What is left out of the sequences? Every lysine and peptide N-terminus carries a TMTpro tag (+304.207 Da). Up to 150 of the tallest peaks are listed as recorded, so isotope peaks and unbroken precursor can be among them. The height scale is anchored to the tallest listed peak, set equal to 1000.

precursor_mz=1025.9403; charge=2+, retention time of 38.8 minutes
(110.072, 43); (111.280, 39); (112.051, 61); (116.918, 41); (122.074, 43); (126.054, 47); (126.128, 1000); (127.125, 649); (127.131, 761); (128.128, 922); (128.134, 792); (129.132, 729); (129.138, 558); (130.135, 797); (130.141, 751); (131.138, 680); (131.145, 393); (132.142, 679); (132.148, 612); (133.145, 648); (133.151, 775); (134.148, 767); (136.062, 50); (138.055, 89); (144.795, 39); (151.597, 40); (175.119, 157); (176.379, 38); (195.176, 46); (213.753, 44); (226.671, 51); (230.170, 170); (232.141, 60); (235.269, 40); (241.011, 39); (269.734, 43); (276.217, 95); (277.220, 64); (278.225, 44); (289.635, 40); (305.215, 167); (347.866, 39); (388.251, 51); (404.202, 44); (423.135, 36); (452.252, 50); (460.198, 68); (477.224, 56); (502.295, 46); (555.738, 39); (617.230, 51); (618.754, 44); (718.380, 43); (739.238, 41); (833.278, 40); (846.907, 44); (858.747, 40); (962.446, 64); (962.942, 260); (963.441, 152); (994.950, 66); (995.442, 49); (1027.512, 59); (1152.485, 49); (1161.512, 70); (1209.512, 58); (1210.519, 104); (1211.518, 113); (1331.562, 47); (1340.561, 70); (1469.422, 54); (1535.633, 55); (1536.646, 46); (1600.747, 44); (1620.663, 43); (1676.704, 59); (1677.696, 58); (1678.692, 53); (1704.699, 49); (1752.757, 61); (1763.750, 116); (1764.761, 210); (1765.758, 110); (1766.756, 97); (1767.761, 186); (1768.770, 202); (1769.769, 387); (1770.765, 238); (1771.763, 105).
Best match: M[Oxidation]GGM[Oxidation]EGPFGGGMENMGR
Est. probability: 90%
Modified residues: oxidation on M1 and oxidation on M4; Monoisotopic mass: 2049.8701 Da; Error: -2.0 ppm; Explained intensity: 72%; Protein: Heterogeneous nuclear ribonucleoprotein M (HNRNPM, P52272); Residues the ladder does not order: G2-E5, P7-E13, N14-M15
Annotated peaks: 175.119 [y1], 232.141 [y2], 477.224 [y4], 1152.485 [y11], 1209.512 [y12], 452.252 [b1], 460.198 [y4-NH3], 1535.633 [y16-CH4SO], 502.295 [b3-CH4SO], 305.215 [whole tag], 126.128 [tag reporter], 127.125 [tag reporter], 127.131 [tag reporter], 128.128 [tag reporter], 128.134 [tag reporter], 129.132 [tag reporter], 129.138 [tag reporter], 130.135 [tag reporter], 130.141 [tag reporter], 131.138 [tag reporter], 131.145 [tag reporter], 132.142 [tag reporter], 132.148 [tag reporter], 133.145 [tag reporter], 133.151 [tag reporter], 134.148 [tag reporter], 1536.646 [y16-CH4SO isotope]

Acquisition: Biological source: Homo sapiens. Proteolysis was carried out with trypsin. The measurements used Orbitrap Exploris 480 as the mass spectrometer and HCD for fragmentation.